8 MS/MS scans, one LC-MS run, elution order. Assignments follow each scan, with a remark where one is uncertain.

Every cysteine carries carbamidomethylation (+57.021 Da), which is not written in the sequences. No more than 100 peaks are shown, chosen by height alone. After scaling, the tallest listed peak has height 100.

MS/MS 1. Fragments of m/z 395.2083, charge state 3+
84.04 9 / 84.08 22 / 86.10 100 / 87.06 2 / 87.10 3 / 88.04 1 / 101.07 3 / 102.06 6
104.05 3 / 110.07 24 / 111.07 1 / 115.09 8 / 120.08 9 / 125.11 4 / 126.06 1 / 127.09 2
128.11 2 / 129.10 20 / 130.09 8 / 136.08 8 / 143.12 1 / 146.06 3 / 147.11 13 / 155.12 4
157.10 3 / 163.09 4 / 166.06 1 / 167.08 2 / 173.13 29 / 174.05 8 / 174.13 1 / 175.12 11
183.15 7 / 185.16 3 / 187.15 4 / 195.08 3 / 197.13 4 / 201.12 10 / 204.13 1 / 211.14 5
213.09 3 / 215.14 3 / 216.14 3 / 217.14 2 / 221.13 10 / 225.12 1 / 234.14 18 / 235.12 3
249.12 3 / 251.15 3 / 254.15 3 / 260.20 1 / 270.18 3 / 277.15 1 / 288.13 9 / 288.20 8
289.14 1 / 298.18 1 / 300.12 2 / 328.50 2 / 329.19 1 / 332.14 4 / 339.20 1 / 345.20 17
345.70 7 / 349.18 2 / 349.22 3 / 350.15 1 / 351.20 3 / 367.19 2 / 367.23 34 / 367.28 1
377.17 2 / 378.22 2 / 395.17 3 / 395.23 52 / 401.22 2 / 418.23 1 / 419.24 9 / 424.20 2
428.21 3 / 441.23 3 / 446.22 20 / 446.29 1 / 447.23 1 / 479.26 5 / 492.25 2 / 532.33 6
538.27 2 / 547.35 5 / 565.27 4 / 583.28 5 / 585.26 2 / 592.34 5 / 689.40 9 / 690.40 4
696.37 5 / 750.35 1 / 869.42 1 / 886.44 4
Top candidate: LSPW[Trp->Kynurenin]IHPDSK, probability 0.90
Explained peaks: immonium K-17 (84.08) | immonium L/I (86.10) | immonium L/I+i (87.10) | immonium D (88.04) | immonium H (110.07) | immonium H+i (111.07) | y1-18 (129.10) | y1-17 (130.09) | y1 (147.11) | a2 (173.13) | a2+i (174.13) | b2 (201.12) | internal-PD (213.09) | y2-18 (216.14) | y2 (234.14) | internal-HP (235.12) | internal-IH (251.15) | a3 (270.18) | internal-PW[Trp->Kynurenin] (288.13) | internal-PW[Trp->Kynurenin]+i (289.14) | b3 (298.18) | internal-PDS (300.12) | y8(3+) (328.50) | y3 (349.18) | internal-HPD (350.15) | internal-PW[Trp->Kynurenin]I (401.22) | b7(2+) (418.23) | y4-18 (428.21) | internal-W[Trp->Kynurenin]IH (441.23) | y4 (446.22) | y4+i (447.23) | y8(2+) (492.25) | y5-18 (565.27) | y5 (583.28) | y6 (696.37) | internal-PW[Trp->Kynurenin]IHPD (750.35) | y7-17 (869.42) | y7 (886.44)

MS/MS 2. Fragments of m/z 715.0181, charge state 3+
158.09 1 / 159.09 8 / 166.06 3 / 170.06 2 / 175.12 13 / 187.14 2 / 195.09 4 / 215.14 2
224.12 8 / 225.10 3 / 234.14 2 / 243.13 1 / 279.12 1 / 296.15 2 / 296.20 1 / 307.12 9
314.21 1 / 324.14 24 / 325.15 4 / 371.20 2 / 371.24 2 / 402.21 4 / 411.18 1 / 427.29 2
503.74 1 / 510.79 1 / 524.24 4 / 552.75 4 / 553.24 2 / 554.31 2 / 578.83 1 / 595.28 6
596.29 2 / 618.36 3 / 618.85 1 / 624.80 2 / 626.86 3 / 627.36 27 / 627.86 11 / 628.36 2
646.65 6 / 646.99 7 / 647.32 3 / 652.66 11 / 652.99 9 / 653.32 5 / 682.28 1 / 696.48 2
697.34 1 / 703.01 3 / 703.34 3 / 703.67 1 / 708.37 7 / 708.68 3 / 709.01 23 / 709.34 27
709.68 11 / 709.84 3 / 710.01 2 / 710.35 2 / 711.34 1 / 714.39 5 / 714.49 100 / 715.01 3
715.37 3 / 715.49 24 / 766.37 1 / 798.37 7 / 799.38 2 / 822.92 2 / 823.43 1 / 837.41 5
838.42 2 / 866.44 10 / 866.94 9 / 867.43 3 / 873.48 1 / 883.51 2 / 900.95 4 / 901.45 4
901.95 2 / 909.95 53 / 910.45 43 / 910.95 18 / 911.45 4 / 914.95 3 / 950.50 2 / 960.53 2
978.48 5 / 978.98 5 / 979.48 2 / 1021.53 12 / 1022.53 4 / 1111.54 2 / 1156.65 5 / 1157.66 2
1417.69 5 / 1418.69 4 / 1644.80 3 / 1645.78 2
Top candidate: WHSSARPPSDALELAYADR picked at isotope +1, probability 0.99
Explained peaks: y1-17 (158.09) | immonium W (159.09) | y1 (175.12) | internal-LE-28 (215.14) | internal-HS (225.10) | internal-LE (243.13) | a2 (296.15) | b2 (324.14) | b2+i (325.15) | internal-SSAR (402.21) | b3 (411.18) | b9(2+) (503.74) | y4 (524.24) | b10-17(2+) (552.75) | b10-17(2+)+i (553.24) | y5 (595.28) | y5+i (596.29) | y18(3+) (652.66) | y18(3+)+i (652.99) | y18(3+)+2i (653.32) | y6 (708.37) | precursor-18(3+) (708.68) | precursor-17(3+) (709.01) | precursor-17(3+)+i (709.34) | precursor-17(3+)+2i (709.68) | precursor-17(3+)+3i (710.01) | y15(2+) (822.92) | y15(2+)+i (823.43) | y7 (837.41) | y7+i (838.42) | y16(2+) (866.44) | y16(2+)+i (866.94) | y16(2+)+2i (867.43) | y17-18(2+) (900.95) | y17-18(2+)+i (901.45) | y17-18(2+)+2i (901.95) | y17(2+) (909.95) | y17(2+)+i (910.45) | y17(2+)+2i (910.95) | y17(2+)+3i (911.45) | y8 (950.50) | y18(2+) (978.48) | y18(2+)+i (978.98) | y18(2+)+2i (979.48) | y9 (1021.53) | y9+i (1022.53) | y13 (1417.69) | y13+i (1418.69)

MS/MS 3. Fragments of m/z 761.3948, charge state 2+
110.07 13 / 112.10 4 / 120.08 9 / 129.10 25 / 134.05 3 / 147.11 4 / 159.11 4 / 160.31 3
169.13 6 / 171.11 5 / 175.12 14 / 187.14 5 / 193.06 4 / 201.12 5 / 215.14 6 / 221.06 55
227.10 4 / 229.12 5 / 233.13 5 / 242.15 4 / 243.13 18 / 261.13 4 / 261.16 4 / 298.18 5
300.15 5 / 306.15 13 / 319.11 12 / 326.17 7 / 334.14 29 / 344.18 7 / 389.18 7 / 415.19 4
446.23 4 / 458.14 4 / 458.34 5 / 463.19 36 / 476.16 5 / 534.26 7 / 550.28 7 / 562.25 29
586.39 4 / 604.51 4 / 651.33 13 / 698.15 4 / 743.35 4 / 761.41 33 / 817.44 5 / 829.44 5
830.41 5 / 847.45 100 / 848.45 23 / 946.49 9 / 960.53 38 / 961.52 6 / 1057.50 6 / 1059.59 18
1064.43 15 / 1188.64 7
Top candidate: M[Dioxidation]GLEVIPVTSTTNK, probability 0.85
Explained peaks: y1-18 (129.10) | y1 (147.11) | internal-GL (171.11) | a2 (193.06) | internal-VT (201.12) | internal-LE-28 (215.14) | b2 (221.06) | internal-EV (229.12) | internal-LE (243.13) | y2 (261.16) | internal-PVT (298.18) | internal-GLE (300.15) | a3 (306.15) | b3 (334.14) | b4 (463.19) | a5 (534.26) | y5 (550.28) | b5 (562.25) | y6 (651.33) | y8-18 (829.44) | y8-17 (830.41) | y8 (847.45) | y8+i (848.45) | y9 (960.53) | y10 (1059.59) | y11 (1188.64)

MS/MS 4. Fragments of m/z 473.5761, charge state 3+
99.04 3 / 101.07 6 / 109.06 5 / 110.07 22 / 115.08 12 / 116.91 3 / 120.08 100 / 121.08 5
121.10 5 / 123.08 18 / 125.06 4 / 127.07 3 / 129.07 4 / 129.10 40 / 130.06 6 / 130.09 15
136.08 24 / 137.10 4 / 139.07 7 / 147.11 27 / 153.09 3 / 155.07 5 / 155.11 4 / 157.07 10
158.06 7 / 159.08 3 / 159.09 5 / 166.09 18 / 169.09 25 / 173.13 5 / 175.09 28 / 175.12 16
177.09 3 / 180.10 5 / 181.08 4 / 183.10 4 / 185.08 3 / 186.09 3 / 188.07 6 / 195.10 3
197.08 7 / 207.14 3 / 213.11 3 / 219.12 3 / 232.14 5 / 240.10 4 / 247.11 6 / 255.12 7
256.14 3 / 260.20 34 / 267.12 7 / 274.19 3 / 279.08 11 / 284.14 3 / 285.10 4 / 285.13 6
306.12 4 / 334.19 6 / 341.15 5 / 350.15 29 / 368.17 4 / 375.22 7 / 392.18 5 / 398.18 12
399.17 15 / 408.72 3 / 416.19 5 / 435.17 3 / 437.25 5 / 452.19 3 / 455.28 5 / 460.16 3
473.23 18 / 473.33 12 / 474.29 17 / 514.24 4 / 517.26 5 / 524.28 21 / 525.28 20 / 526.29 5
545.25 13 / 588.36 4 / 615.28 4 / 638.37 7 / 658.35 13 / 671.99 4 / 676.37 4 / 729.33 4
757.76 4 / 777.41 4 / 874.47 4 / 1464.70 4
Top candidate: IM[Oxidation]HFPTW[Oxidation]VDLK, probability 0.70
Explained peaks: immonium H (110.07) | immonium F (120.08) | immonium F+i (121.08) | y1-18 (129.10) | y1-17 (130.09) | y1 (147.11) | immonium W (159.09) | y2 (260.20) | b3-64 (334.19) | y3 (375.22) | b3 (398.18) | a4 (517.26) | b4 (545.25) | internal-PTW[Oxidation]VD (615.28) | y5-18 (658.35) | y5 (676.37) | y6 (777.41) | y7 (874.47)

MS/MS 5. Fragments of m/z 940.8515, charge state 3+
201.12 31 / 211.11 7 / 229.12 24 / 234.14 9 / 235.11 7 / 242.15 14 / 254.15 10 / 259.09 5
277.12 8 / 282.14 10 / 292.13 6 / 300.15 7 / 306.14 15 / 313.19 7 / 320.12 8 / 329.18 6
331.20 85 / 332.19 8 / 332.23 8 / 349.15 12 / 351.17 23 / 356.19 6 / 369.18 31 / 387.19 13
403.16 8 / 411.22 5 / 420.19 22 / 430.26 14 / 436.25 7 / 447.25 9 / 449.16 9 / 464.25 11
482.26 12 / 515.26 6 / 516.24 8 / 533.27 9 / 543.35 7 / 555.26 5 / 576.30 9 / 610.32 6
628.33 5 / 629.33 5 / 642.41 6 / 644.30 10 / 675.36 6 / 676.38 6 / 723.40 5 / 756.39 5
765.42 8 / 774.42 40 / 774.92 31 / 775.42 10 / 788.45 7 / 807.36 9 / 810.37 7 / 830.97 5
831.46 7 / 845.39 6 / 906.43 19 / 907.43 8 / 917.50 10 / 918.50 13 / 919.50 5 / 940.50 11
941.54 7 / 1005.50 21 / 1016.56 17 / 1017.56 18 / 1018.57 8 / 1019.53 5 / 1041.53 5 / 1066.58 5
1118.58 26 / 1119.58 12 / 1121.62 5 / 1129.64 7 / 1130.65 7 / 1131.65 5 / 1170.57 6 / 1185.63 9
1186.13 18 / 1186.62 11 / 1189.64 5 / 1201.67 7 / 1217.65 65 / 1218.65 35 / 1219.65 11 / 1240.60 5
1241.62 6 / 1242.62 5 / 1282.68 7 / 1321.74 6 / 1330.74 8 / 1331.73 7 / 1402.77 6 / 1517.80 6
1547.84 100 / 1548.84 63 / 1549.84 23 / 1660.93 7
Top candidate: EVASIQLNSFAIPESLDQHVVLVPSK, probability 0.90
Explained peaks: a2 (201.12) | b2-18 (211.11) | b2 (229.12) | y2 (234.14) | internal-SF (235.11) | internal-IQ (242.15) | b3-18 (282.14) | b3 (300.15) | internal-SFA (306.14) | y3-18 (313.19) | internal-SIQ (329.18) | y3 (331.20) | internal-FAI (332.19) | internal-NSF (349.15) | internal-QLN (356.19) | b4-18 (369.18) | b4 (387.19) | internal-AIPE (411.22) | internal-NSFA (420.19) | y4 (430.26) | b5-18 (482.26) | y5 (543.35) | b6-18 (610.32) | b6 (628.33) | y6 (642.41) | b7-18 (723.40) | y14-18(2+) (765.42) | y14(2+) (774.42) | y14(2+)+i (774.92) | y14(2+)+2i (775.42) | y15(2+) (830.97) | y10 (1121.62) | y22(2+) (1217.65) | y12 (1321.74) | y14 (1547.84) | y14+i (1548.84) | y14+2i (1549.84) | y15 (1660.93)

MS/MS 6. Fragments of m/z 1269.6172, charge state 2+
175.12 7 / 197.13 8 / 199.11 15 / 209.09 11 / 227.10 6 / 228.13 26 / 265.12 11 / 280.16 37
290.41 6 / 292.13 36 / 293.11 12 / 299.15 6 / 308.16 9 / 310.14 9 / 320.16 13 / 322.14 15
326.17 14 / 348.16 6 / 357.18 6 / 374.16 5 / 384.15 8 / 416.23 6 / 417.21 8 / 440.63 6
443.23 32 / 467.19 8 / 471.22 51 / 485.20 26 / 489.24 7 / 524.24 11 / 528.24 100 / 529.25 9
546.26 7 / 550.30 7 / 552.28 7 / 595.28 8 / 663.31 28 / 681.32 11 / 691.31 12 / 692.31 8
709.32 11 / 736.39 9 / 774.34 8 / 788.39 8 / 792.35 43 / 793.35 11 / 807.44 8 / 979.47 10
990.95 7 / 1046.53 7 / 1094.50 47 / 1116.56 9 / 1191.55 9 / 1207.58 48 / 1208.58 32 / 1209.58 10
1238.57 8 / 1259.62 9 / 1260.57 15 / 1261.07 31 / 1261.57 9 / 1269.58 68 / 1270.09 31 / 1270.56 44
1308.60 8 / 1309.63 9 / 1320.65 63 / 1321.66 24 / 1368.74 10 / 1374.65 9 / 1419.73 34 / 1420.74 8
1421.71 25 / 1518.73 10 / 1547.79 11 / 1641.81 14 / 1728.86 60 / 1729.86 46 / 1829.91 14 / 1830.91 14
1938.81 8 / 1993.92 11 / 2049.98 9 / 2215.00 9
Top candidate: EPVYGYTPLMEAAASGHEIIVQY, probability 0.90
Explained peaks: a2 (199.11) | b2-18 (209.09) | b2 (227.10) | y2-18 (292.13) | y2-17 (293.11) | b3-18 (308.16) | y2 (310.14) | internal-VYG (320.16) | internal-GYT (322.14) | b3 (326.17) | internal-YGY (384.15) | internal-PVYG (417.21) | internal-TPLM (443.23) | b4-18 (471.22) | internal-YGYT (485.20) | b4 (489.24) | b5-18 (528.24) | b5-18+i (529.25) | b5 (546.26) | a6 (681.32) | b6-18 (691.31) | b6 (709.32) | b7-18 (792.35) | b7-18+i (793.35) | y10 (1116.56) | y14 (1518.73) | y16 (1728.86) | y16+i (1729.86) | y17 (1829.91) | y17+i (1830.91) | y19 (2049.98)

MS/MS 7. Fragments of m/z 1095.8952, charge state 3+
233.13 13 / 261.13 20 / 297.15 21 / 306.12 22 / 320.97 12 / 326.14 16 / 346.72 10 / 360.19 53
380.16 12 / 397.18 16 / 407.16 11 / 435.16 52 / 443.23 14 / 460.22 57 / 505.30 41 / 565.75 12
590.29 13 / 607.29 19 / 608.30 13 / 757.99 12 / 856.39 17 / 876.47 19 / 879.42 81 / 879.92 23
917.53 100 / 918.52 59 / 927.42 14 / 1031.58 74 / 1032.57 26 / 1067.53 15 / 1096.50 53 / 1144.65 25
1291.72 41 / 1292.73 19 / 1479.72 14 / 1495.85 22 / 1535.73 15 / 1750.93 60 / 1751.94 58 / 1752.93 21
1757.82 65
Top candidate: M[Oxidation]LVTFPAQYPNNAAPSFQFINPTTITSAVK picked at isotope +1, probability 0.90
Explained peaks: a2 (233.13) | b2 (261.13) | internal-PAQ (297.15) | internal-PNN (326.14) | b3 (360.19) | internal-PNNA (397.18) | b4-18 (443.23) | internal-PAQY (460.22) | y5 (505.30) | b5-18 (590.29) | internal-PSFQF (607.29) | b5 (608.30) | y9 (917.53) | y10 (1031.58) | b9 (1067.53) | y11 (1144.65) | y12 (1291.72) | y12+i (1292.73) | y16 (1750.93) | y16+i (1751.94) | y16+2i (1752.93)

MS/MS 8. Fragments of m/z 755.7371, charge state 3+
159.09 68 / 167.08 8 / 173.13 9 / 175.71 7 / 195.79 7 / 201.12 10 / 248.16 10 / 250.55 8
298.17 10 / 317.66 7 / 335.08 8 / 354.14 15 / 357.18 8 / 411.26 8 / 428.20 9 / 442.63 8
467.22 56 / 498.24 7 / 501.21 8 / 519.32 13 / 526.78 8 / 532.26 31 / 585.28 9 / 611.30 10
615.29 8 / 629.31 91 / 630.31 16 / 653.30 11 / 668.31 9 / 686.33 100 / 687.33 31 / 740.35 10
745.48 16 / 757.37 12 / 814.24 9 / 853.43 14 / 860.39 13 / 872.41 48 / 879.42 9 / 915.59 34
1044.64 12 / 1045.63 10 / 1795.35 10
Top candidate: unknown

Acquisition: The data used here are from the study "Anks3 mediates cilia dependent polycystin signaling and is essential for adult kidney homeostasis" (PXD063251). Taxonomy: Mus musculus. Anti-Anks3 immunoprecipitation with Protein G magnetic beads; SDS-PAGE, 75 kDa band excised, in-gel reduction, alkylation and trypsin digestion; nanoACQUITY C18 nanoLC, Orbitrap HCD MS/MS, label-free quantitation, triplicate injections. The sample: strain: Pkd1 flox/flox; Pax8rtTA; TetOCre; material: primary kidney cell culture; extract: anti-Anks3 immunoprecipitate, 75 kDa gel band. Digestion of the proteins employed trypsin. Which instrument? Q Exactive Plus.